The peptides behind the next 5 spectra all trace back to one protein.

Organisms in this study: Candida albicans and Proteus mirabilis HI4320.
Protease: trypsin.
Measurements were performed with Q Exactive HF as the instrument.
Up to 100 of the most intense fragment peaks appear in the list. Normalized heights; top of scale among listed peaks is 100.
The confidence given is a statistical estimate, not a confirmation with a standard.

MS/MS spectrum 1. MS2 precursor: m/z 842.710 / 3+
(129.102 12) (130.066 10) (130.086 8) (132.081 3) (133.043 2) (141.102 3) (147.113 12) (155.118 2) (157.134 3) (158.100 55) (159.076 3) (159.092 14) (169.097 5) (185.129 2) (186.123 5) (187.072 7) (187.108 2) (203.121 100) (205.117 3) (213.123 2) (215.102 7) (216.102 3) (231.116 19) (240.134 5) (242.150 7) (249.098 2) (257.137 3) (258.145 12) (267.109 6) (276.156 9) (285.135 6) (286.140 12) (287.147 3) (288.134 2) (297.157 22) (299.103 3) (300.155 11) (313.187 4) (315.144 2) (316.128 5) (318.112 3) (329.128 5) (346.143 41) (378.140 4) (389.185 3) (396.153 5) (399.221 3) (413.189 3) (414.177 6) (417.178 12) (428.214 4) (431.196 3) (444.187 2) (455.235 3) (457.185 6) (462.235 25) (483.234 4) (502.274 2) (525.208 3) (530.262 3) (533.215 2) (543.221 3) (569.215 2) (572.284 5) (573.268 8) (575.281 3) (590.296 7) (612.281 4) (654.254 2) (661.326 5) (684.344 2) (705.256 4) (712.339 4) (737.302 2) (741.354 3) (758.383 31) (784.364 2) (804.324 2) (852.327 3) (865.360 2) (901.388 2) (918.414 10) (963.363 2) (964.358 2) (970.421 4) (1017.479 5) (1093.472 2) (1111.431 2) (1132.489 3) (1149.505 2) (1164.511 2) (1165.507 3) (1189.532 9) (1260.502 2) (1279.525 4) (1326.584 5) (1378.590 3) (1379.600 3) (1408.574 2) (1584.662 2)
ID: MVDALQFHEEHGDVC[+57.0215]PAQWEK (99%)
Matched peaks: y1-H2O = 129.10; y2-NH3++ = 130.07; y1-NH3 = 130.09; imm. C(cam) = 133.04; int PA-CO = 141.10; y1 = 147.11; int AL-CO = 157.13; int DA-CO = 159.08; imm. W = 159.09; int PA = 169.10; int AL = 185.13; int DA = 187.07; int VD-CO = 187.11; a2 = 203.12; int VD = 215.10; b2 = 231.12; int LQ = 242.15; int HE-H2O = 249.10; y2-H2O = 258.15; int HE = 267.11; y2 = 276.16; int FH = 285.14; int VDA = 286.14; int WE-CO = 288.13; int PAQ = 297.16; int DAL = 300.16; int ALQ = 313.19; int QW = 315.14; int WE = 316.13; int C[+57.0215]PA = 329.13; b3 = 346.14; int HEE-H2O = 378.14; a4 = 389.19; int HEE = 396.15; int VDAL = 399.22; int FHE = 414.18; b4 = 417.18; int DALQ = 428.21; int QWE = 444.19; int C[+57.0215]PAQ = 457.19; y3 = 462.24; int PAQW = 483.23; b5 = 530.26; int FHEE = 543.22; y4-H2O = 572.28; y4-NH3 = 573.27; y4 = 590.30; int PAQWE = 612.28; y5 = 661.33; y6-NH3 = 741.35; y6 = 758.38; y7-NH3 = 901.39; y7 = 918.41; y8 = 1017.48; y9 = 1132.49; y10 = 1189.53; y11 = 1326.58; y13 = 1584.66

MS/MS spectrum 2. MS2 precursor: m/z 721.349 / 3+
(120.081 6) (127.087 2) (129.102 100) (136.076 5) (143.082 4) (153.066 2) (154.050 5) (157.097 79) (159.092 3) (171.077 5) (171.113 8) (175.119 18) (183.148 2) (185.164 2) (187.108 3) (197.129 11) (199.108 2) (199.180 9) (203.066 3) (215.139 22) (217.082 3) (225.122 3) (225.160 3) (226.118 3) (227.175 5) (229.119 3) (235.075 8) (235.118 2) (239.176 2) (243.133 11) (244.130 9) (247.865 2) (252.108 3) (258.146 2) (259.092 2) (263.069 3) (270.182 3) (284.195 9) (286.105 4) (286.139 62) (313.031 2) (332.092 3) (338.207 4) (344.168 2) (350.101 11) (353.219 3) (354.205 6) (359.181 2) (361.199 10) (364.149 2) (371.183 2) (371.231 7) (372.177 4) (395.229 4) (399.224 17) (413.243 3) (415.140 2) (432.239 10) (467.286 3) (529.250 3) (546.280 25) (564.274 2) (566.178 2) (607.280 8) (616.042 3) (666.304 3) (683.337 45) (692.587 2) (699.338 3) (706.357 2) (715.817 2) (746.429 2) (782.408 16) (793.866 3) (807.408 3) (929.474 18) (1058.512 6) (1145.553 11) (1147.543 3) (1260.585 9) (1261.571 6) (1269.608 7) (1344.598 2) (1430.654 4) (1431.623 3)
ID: GVEIIGVSM[+15.9949]DSEFVHNAWR (99%)
Matched peaks: imm. F = 120.08; a2 = 129.10; b2 = 157.10; imm. W = 159.09; int IG = 171.11; y1 = 175.12; int VS = 187.11; int II-CO = 199.18; int DS = 203.07; int EI-CO = 215.14; int SE = 217.08; int EI-H2O = 225.12; int GVS-H2O = 226.12; int II = 227.18; int VE = 229.12; int SM[+15.9949] = 235.08; int EI = 243.13; int GVS = 244.13; int HN = 252.11; a3 = 258.15; int M[+15.9949]D = 263.07; int IGV = 270.18; int IIG = 284.20; b3 = 286.14; int SM[+15.9949]D-H2O = 332.09; y2-NH3 = 344.17; int SM[+15.9949]D = 350.10; y2 = 361.20; int SEF = 364.15; a4 = 371.23; b4 = 399.22; int EIIG = 413.24; y3 = 432.24; y4-NH3 = 529.25; y4 = 546.28; y9-H2O++ = 564.27; y5-NH3 = 666.30; y5 = 683.34; y6 = 782.41; y7 = 929.47; y8 = 1058.51; y9 = 1145.55; y10 = 1260.59; y12-CH4SO = 1430.65

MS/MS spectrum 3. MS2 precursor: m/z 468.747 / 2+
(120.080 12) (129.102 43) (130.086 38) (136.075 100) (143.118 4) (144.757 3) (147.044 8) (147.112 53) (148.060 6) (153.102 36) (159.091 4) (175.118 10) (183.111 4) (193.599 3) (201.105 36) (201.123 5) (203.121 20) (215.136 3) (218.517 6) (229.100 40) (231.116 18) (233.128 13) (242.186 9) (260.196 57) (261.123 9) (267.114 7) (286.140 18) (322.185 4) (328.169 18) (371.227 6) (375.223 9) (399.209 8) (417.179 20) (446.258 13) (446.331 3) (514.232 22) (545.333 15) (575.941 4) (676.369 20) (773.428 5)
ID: YPMVADIK (99%)
Matched peaks: y1-H2O = 129.10; y1-NH3 = 130.09; imm. Y = 136.08; y1 = 147.11; int PM-CO = 201.11; int MV-CO = 203.12; int PM = 229.10; int MV = 231.12; a2 = 233.13; y2-H2O = 242.19; y2 = 260.20; b2 = 261.12; int VAD = 286.14; int PMV = 328.17; y3 = 375.22; int PMVA = 399.21; int MVAD = 417.18; y4 = 446.26; int PMVAD = 514.23; y5 = 545.33; y6 = 676.37; y7 = 773.43

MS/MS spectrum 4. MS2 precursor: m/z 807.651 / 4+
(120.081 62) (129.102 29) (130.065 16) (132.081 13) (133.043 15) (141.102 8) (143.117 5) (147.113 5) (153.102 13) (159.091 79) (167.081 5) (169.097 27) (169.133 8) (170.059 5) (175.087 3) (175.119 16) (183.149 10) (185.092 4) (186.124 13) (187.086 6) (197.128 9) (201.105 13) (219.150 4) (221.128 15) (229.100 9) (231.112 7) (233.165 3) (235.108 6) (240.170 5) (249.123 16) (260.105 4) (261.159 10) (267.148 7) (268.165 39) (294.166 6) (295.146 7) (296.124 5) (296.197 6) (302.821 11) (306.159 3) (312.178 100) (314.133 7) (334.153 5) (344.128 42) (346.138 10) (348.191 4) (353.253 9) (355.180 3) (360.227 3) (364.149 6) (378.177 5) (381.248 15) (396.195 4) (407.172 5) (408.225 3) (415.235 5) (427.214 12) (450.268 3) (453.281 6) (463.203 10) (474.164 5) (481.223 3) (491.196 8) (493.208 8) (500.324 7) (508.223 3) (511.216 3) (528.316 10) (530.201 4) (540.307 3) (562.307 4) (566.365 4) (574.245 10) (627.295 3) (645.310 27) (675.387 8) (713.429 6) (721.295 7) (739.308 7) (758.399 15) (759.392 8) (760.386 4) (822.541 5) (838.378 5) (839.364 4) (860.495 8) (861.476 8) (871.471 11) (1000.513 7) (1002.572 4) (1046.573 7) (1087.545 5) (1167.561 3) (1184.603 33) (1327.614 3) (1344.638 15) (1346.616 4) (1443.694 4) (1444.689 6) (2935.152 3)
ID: GKPAVIFFWPMDFTFVC[+57.0215]PSELIAFDHR (99%)
Matched peaks: imm. F = 120.08; imm. C(cam) = 133.04; imm. W = 159.09; int PS-H2O = 167.08; b2-NH3 = 169.10; y1 = 175.12; int PS = 185.09; b2 = 186.12; int PM-CO = 201.11; int FT-CO = 221.13; int PM = 229.10; int FT-H2O = 231.11; int IF-CO = 233.17; int FT = 249.12; int VC[+57.0215] = 260.11; int IF = 261.16; int PAV = 268.17; y2-H2O = 294.17; y2-NH3 = 295.15; int PSE-H2O = 296.12; int FW-CO = 306.16; y2 = 312.18; int PSE = 314.13; int FW = 334.15; int PMD = 344.13; int DFT-H2O = 346.14; int TFV = 348.19; int VIF = 360.23; int DFT = 364.15; int PAVI = 381.25; int FVC[+57.0215] = 407.17; int IFF = 408.23; b5 = 453.28; int C[+57.0215]PSE = 474.16; int FFW = 481.22; int PMDF = 491.20; int TFVC[+57.0215] = 508.22; int DFTF = 511.22; int PAVIF = 528.32; b6 = 566.37; y5-H2O = 627.30; y5 = 645.31; int PAVIFF = 675.39; b7 = 713.43; int PMDFTF = 739.31; y6 = 758.40; b13-NH3++ = 760.39; b8 = 860.50; y7 = 871.47; y8 = 1000.51; b9 = 1046.57; y9 = 1087.55; y10-NH3 = 1167.56; y10 = 1184.60; y11-NH3 = 1327.61; y11 = 1344.64; y12 = 1443.69; y12 isotope = 1444.69

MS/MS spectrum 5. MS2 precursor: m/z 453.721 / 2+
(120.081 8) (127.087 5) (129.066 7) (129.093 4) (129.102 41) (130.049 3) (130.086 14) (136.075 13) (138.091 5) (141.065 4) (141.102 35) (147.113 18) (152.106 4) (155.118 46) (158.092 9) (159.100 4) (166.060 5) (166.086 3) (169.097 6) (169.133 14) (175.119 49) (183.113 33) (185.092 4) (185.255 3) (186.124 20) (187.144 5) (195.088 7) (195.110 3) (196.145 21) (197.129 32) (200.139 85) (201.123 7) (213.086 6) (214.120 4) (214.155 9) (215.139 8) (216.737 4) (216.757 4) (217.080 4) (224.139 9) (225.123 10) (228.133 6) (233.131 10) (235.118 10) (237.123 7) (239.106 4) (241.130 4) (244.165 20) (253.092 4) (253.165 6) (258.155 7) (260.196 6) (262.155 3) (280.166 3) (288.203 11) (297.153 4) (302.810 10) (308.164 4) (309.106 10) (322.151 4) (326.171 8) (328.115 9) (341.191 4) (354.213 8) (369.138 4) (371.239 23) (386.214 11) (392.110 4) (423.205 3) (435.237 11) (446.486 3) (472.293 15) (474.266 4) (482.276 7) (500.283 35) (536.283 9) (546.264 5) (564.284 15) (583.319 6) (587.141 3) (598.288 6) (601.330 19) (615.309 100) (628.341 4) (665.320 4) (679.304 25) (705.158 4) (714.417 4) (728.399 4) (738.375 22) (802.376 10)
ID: NIDEM[+15.9949]IR (99%)
Matched peaks: y1-NH3 = 158.09; y1 = 175.12; a2 = 200.14; b2 = 228.13; y2 = 288.20; y3-CH4SO = 371.24; y3 = 435.24; y4-CH4SO = 500.28; y4-H2O = 546.26; y4 = 564.28; y5-CH4SO = 615.31; y5 = 679.30

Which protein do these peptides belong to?
Thioredoxin peroxidase (ahpC, B4EU10, Proteus mirabilis).

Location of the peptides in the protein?
GKPAVIFFWPMDFTFVCPSELIAFDHR (34-60), GVEIIGVSMDSEFVHNAWR (68-86), YPMVADIK (100-107), NIDEMIR (150-156), MVDALQFHEEHGDVCPAQWEK (157-177).

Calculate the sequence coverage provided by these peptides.
The peptides include 82 of the 200 residues of the protein (41%).